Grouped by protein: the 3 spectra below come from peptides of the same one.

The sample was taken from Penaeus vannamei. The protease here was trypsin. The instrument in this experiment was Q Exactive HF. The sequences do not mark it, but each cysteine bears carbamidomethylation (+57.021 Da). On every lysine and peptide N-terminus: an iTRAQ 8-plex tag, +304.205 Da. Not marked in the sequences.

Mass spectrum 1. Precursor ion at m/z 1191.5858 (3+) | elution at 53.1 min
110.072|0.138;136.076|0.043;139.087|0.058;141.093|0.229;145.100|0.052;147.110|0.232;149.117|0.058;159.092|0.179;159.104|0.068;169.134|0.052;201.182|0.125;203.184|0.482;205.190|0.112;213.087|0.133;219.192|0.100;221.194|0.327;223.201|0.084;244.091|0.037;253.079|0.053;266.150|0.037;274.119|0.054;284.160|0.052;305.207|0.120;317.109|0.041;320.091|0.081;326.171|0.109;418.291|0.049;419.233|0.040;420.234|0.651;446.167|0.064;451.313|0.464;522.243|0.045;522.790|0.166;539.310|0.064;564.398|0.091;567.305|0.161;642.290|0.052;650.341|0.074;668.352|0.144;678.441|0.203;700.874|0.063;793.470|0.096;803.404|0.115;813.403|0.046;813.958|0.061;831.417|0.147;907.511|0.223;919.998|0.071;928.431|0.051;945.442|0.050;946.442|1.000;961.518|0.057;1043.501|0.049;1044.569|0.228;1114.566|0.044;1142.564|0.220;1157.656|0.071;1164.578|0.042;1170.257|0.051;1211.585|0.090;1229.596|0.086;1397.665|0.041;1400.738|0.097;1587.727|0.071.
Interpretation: DFTYDPVSWGDM(ox)PDLINELHNDNIK 0.99
Assignments:
946.44  b5
420.23  b1
451.31  y1
1044.57  y6
907.51  y5
1142.56  b7
678.44  y3
159.09  imm W
522.79  y6^2
567.31  b2
831.42  b4
668.35  b3
110.07  imm H
213.09  internal-DP
326.17  internal-PDL
1400.74  y9
793.47  y4
564.40  y2
1211.59  b8-H2O
1229.60  b8
320.09  internal-GDM(ox)
650.34  b3-H2O
920.00  y13^2
1157.66  y7
1587.73  b11
446.17  internal-SWGD
539.31  a2
700.87  y9^2
813.96  y11^2
274.12  internal-SW
642.29  internal-PVSWGD
284.16  internal-PVS
928.43  b5-H2O
1170.26  p-CH4SO^3
1043.50  b6
813.40  b4-H2O
1114.57  a7
136.08  imm Y
1397.67  b9-H2O
266.15  internal-PVS-H2O
244.09  internal-NE

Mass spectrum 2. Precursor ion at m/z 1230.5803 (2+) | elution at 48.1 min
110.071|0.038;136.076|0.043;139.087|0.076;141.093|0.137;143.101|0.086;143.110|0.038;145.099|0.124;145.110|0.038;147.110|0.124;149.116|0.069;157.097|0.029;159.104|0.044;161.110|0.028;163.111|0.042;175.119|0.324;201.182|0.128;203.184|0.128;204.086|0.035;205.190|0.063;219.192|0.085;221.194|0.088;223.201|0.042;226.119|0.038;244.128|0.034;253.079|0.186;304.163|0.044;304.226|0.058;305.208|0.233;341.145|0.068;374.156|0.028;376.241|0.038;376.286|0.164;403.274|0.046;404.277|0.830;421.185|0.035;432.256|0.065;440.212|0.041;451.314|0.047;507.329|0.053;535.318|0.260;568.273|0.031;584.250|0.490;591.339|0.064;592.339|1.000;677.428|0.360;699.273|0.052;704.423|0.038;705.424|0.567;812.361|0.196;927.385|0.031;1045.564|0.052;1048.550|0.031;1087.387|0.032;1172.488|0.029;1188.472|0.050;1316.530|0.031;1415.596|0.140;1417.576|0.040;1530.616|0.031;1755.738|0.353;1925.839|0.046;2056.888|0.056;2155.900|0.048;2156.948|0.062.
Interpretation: VMGIPQDVQTCDIDYMDR 0.99
Assignments:
592.34  b3
404.28  b1
705.42  b4
584.25  y4
677.43  a4
1755.74  y14
175.12  y1
535.32  b2
812.36  y6
376.29  a1
1415.60  y11
341.15  internal-PQD
2056.89  y17
507.33  a2
699.27  y5
1045.56  b7
1188.47  y9
1925.84  y16
136.08  imm Y
440.21  internal-PQDV
226.12  internal-PQ
421.19  y3
1316.53  y10
1530.62  y12
927.39  y7
568.27  internal-PQDVQ

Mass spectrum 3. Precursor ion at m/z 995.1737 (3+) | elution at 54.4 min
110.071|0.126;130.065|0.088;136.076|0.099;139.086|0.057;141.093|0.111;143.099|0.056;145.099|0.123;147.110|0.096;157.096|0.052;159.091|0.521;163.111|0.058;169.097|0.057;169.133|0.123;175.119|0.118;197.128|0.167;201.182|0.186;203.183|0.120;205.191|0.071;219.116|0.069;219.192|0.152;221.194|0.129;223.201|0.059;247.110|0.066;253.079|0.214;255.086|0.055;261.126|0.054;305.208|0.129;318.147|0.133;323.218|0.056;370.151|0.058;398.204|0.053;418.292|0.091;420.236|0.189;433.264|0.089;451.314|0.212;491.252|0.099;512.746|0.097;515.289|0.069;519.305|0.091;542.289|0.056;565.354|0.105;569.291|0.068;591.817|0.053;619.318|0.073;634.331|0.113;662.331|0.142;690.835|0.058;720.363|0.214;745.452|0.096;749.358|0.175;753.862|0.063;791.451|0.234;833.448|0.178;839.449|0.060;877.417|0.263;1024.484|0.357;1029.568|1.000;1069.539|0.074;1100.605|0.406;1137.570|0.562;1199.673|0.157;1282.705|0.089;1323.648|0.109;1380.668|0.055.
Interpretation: DVDDQFLWGSGLM(ox)VAPVITQGATSR 0.99
Assignments:
1029.57  y10
1137.57  b7
159.09  imm W
1100.61  y11
1024.48  b6
877.42  b5
720.36  y7
420.24  b1
833.45  y8
749.36  b4
197.13  internal-PV
1199.67  y12
318.15  internal-GLM(ox)
169.13  internal-PV-CO
175.12  y1
634.33  b3
1323.65  b8
491.25  y5
519.31  b2
1282.71  y13-CH4SO
619.32  y6
219.12  internal-M(ox)V-CO
515.29  y10^2
247.11  internal-M(ox)V
169.10  internal-AP
542.29  y11-NH3^2
1380.67  b9
261.13  internal-LM(ox)

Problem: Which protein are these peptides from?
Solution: Alpha glucosidase (glu, Q9NFY8).

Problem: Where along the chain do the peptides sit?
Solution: VMGIPQDVQTCDIDYMDR (337-354), DFTYDPVSWGDMPDLINELHNDNIK (357-381), DVDDQFLWGSGLMVAPVITQGATSR (716-740).

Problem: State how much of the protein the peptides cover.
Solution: The coverage comes to 68 of 920 residues, or 7%.